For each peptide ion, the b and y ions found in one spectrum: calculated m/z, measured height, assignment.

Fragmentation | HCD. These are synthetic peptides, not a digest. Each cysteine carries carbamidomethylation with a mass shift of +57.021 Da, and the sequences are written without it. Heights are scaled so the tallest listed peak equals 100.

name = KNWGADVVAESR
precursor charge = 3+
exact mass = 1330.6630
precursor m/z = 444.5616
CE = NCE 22
#|mz|norm. int.|ion
1|462.231|100|y4
2|771.378|57|b7
3|672.310|46|b6
4|561.299|43|y5
5|391.194|23|y3
6|281.153|16|y5++
7|262.151|13|y2
8|386.193|7|b7++
9|870.447|7|b8
10|231.619|6|y4++
11|336.659|4|b6++
12|557.283|4|b5
13|435.727|3|b8++
14|660.367|2|y6
15|486.246|2|b4
16|330.687|2|y6++
17|175.119|1|y1
18|775.394|1|y7
19|471.246|1|b9++
20|429.224|1|b3
21|243.145|1|b2
22|941.484|1|b9
23|279.145|1|b5++
24|243.627|1|b4++
$$$$

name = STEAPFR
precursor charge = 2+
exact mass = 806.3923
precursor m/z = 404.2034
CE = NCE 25
#|mz|norm. int.|ion
1|619.320|100|y5
2|490.277|54|y4
3|419.240|46|y3
4|189.087|29|b2
5|175.119|6|y1
6|318.130|6|b3
7|360.687|5|y6++
8|720.367|3|y6
9|389.167|3|b4
10|322.187|3|y2
11|245.642|1|y4++
12|310.164|1|y5++
$$$$

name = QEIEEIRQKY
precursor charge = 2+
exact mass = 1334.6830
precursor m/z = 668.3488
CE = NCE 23
#|mz|norm. int.|ion
1|965.505|100|y7
2|1078.589|92|y8
3|577.812|82|b9++
4|258.108|60|b2
5|707.420|41|y5
6|539.798|40|y8++
7|836.462|38|y6
8|182.081|38|y1
9|594.336|36|y4
10|371.193|29|b3
$$$$

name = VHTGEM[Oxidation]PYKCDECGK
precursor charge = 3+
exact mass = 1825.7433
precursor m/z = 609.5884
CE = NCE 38
#|mz|norm. int.|ion
1|237.135|100|b2
2|364.165|83|y3
3|204.134|70|y2
4|768.265|65|y6
5|1156.476|52|y9
6|147.113|49|y1
7|896.360|47|y7
8|608.234|32|y5
9|493.208|25|y4
10|795.815|18|y13++
11|338.182|15|b3
12|578.742|14|y9++
13|524.246|13|b5
$$$$

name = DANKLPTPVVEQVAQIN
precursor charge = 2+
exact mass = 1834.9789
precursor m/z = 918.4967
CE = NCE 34
#|mz|norm. int.|ion
1|542.293|100|b5
2|246.145|59|y2
3|133.061|51|y1
4|429.209|41|b4
5|740.394|31|b7
6|936.515|23|b9
7|301.114|20|b3
8|518.295|18|b10++
9|1035.583|16|b10
10|582.817|15|b11++
11|187.071|14|b2
12|468.761|14|b9++
13|374.203|13|y3
14|646.846|12|b12++
15|696.380|10|b13++
16|1164.626|9|b11
17|445.241|8|y4
18|639.346|8|b6
19|419.227|7|b8++
20|852.470|7|b16++
21|1292.684|6|b12
22|544.309|5|y5
23|1294.700|2|y12
24|1096.600|2|y10
25|731.899|1|b14++
26|801.410|1|y7
$$$$

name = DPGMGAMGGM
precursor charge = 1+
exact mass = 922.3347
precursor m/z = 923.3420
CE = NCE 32
#|mz|norm. int.|ion
1|529.208|100|b6
2|270.108|46|b3
3|660.248|27|b7
4|458.170|26|b5
5|213.087|17|b2
6|395.142|17|y4
7|717.269|16|b8
8|264.101|15|y3
9|401.149|13|b4
$$$$

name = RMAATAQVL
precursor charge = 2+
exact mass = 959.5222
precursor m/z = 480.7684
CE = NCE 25
#|mz|norm. int.|ion
1|730.366|100|b7
2|829.435|18|b8
3|231.170|18|y2
4|365.687|17|b7++
5|602.308|16|b6
6|531.271|12|b5
7|132.102|10|y1
8|301.658|9|b6++
9|415.221|8|b8++
10|430.223|3|b4
$$$$

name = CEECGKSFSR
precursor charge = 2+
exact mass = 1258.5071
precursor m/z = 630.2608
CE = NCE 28
#|mz|norm. int.|ion
1|970.441|100|y8
2|290.081|77|b2
3|841.398|76|y7
4|496.251|73|y4
5|681.368|63|y6
6|485.724|60|y8++
7|419.123|53|b3
8|550.245|32|y9++
9|409.219|21|y3
10|175.119|18|y1
11|262.151|18|y2
12|421.203|18|y7++
13|579.154|18|b4
14|624.346|14|y5
15|764.270|10|b6
16|1099.484|7|y9
17|851.302|6|b7
18|998.371|5|b8
19|636.175|4|b5
$$$$

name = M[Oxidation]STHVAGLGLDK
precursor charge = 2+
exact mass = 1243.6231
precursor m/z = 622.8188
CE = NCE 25
#|mz|norm. int.|ion
1|673.388|100|y7
2|909.515|55|y9
3|772.456|54|y8
4|572.250|51|b5
5|262.140|48|y2
6|147.113|44|y1
7|1098.525|42|b11
8|602.351|38|y6
9|473.181|35|b4
10|432.245|35|y4
11|505.785|33|y10++
12|455.261|31|y9++
13|813.392|30|b8
14|983.498|30|b10
15|235.075|25|b2
16|643.287|25|b6
17|870.414|21|b9
18|1010.563|18|y10
19|549.301|15|y11++
20|336.122|13|b3
21|700.308|9|b7
22|1097.595|9|y11
23|545.329|8|y5
24|375.224|6|y3
25|549.766|5|b11++
26|435.711|4|b9++
$$$$

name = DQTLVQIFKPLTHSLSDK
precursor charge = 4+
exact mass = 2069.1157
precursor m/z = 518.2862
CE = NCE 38
#|mz|norm. int.|ion
1|997.531|100|y9
2|244.093|55|b2
3|147.113|50|y1
4|499.269|46|y9++
5|549.288|39|y5
6|563.317|21|y10++
7|636.851|20|y11++
8|686.347|19|y6
9|349.172|19|y3
10|787.394|19|y7
11|462.256|17|y4
12|806.956|15|y14++
13|693.393|13|y12++
14|505.284|12|y13+++
$$$$

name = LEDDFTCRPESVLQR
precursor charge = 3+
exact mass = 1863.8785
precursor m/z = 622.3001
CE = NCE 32
#|mz|norm. int.|ion
1|811.883|100|y13++
2|876.404|39|y14++
3|696.856|35|y11++
4|754.370|28|y12++
5|623.322|25|y10++
6|243.134|23|b2
7|828.457|10|y7
8|175.119|9|y1
9|572.798|8|y9++
10|602.362|5|y5
11|358.161|3|b3
12|492.783|3|y8++
13|473.188|2|b4
14|416.262|2|y3
15|303.178|1|y2
16|1449.631|1|b12
17|515.330|1|y4
18|414.732|1|y7++
19|731.405|1|y6
20|781.861|1|b13++
21|620.256|1|b5
$$$$

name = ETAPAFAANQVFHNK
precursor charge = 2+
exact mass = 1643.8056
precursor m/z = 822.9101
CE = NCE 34
#|mz|norm. int.|ion
1|1028.527|100|y9
2|672.346|86|y12++
3|957.490|84|y8
4|398.215|72|y3
5|545.283|72|y4
6|1175.596|65|y10
7|1343.686|55|y12
8|886.453|49|y7
9|261.156|49|y2
10|1246.633|29|y11
11|644.352|28|y5
12|588.301|27|y10++
13|231.098|16|b2
14|707.865|14|y13++
15|623.820|13|y11++
16|772.410|13|y6
17|470.225|9|b5
18|147.113|7|y1
19|302.135|6|b3
20|617.293|3|b6
21|758.389|3|y14++
22|688.330|3|b7
23|1414.723|3|y13
24|479.249|2|y8++
25|514.767|2|y9++
$$$$

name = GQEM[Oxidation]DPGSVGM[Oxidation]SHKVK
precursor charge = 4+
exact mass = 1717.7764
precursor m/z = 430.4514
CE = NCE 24
#|mz|norm. int.|ion
1|494.766|100|y9++
2|523.277|96|y10++
3|401.716|88|y7++
4|381.538|82|y11+++
5|577.192|77|b5
6|571.803|70|y11++
7|451.250|54|y8++
8|186.087|36|b2
9|462.165|15|b4
10|629.316|15|y12++
11|315.130|13|b3
12|731.266|11|b7
13|802.424|10|y7
14|147.113|9|y1
15|301.169|8|y8+++
16|330.180|7|y9+++
17|818.299|6|b8
18|598.367|6|y5
19|246.181|6|y2
20|419.880|5|y12+++
21|511.906|4|y14+++
22|374.276|4|y3
23|373.205|3|y6++
24|468.892|3|y13+++
25|511.335|3|y4
26|299.687|1|y5++
$$$$